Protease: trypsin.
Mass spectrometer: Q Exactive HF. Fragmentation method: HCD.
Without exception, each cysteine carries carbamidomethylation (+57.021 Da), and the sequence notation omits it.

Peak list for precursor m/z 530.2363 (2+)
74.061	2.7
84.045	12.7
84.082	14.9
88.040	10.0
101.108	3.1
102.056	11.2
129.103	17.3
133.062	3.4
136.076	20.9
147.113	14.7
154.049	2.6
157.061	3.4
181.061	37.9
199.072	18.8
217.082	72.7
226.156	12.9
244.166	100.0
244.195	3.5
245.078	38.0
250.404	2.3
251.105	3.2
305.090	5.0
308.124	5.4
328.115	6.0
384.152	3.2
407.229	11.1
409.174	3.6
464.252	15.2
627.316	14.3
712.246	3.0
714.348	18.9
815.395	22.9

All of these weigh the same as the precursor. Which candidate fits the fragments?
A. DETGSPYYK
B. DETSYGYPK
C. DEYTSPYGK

Answer: B

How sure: very strong
Peak identities:
| m/z | ion |
|---|---|
| 74.061 | immonium T |
| 84.045 | immonium E-H2O |
| 84.082 | immonium K-NH3 |
| 88.040 | a1 |
| 101.108 | immonium K |
| 102.056 | immonium E |
| 129.103 | y1-H2O |
| 136.076 | immonium Y |
| 147.113 | y1 |
| 217.082 | a2 |
| 226.156 | y2-H2O |
| 244.166 | y2 |
| 245.078 | b2 |
| 251.105 | int SY |
| 308.124 | int SYG |
| 328.115 | b3-H2O |
| 407.229 | y3 |
| 409.174 | int TSYG |
| 464.252 | y4 |
| 627.316 | y5 |
| 714.348 | y6 |
| 815.395 | y7 |